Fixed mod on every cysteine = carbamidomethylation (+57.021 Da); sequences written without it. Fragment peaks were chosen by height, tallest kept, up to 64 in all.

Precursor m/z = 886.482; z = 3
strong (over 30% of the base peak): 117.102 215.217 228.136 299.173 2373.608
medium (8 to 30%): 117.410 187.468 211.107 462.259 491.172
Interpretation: VQAAIINDLAERYPMIVVAQTVDK
Chance of being right: 60%
Other contenders: nothing close
Neutral mass: 2656.424 Da
Peak assignments:
mz,ion
462.26,y4
228.14,b2
299.17,b3
211.11,b2-NH3

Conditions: The biological material was derived from Mycobacterium tuberculosis. Sample details: material: cells; medium: Middlebrook 7H9 with OADC; extract: whole-cell lysate, in-gel trypsin digest. Digestion enzyme: trypsin. MS instrument: Q Exactive.